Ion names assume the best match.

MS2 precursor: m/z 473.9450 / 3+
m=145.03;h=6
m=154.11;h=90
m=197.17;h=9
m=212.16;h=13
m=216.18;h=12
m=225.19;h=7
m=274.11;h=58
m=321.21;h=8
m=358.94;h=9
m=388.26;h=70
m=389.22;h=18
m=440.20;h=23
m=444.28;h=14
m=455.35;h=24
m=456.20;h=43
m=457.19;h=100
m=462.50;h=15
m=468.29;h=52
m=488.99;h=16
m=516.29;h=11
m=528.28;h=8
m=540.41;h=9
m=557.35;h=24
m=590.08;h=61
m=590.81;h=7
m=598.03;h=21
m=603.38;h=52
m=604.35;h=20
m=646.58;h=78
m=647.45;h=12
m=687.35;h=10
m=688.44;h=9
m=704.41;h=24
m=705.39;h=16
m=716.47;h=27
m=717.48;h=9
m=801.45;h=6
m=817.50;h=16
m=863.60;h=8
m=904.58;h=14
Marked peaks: 388.26 is y3 +PSK(cam); 516.29 is y4 +K; 603.38 is y5 +S; 716.47 is y6 +L; 358.94 is y6^2+; 863.60 is y7 +F; 488.99 is y8^2+ +I; 590.08 is y10^2+ +SD; 646.58 is y11^2+ +L; 444.28 is b4; 557.35 is b5 +I; 704.41 is b6 +F; 817.50 is b7 +L; 904.58 is b8 +S; 225.19 is b2-NH3; 540.41 is b5-NH3; 468.29 is prec-H2O^3+; 389.22 is y3 13C; 604.35 is y5 13C; 717.48 is y6 13C
Interpretation: KLSDIFLSKPSK(cam)
Conf.: 35%
Not ruled out: KLSDIFLSK(cam)PSK - 20%
Same sequence; the site is what is uncertain.
Precursor neutral mass: 1418.813 Da

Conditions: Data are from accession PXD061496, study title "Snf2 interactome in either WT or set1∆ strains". Sample source (organism): Saccharomyces cerevisiae. Experimental condition: material: Snf2-GFP affinity purification; extract: GFP nanobody pull-down, in-gel trypsin digest. Enzymatic digestion was performed using trypsin. Acquisition was done on Orbitrap Fusion. Fragment tolerance: 0.5 m/z.